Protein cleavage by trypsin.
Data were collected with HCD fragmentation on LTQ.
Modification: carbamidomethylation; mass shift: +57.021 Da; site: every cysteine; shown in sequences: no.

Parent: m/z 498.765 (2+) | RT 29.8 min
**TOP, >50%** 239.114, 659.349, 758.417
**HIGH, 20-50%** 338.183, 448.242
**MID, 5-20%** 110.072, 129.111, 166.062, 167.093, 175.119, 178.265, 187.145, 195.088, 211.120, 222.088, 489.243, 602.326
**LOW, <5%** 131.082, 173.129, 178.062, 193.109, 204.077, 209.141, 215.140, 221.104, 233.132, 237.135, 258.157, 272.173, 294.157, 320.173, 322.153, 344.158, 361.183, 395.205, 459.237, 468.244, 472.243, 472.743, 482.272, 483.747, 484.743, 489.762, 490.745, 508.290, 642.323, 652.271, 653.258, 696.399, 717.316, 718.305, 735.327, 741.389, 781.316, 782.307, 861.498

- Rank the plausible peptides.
  THVGIQGER
Match probability: 99%
Also possible: none close

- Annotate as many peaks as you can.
  758.42 → y7
239.11 → b2
659.35 → y6
338.18 → b3
448.24 → y8^2
175.12 → y1
489.24 → y4
110.07 → immonium H
211.12 → a2
602.33 → y5
489.76 → prec-H2O^2
237.14 → int(HV)
221.10 → b2-H2O
361.18 → y3
209.14 → int(HV-CO)
320.17 → b3-H2O
395.21 → b4
294.16 → int(HVG)
508.29 → b5
741.39 → y7-NH3
642.32 → y6-NH3
344.16 → y3-NH3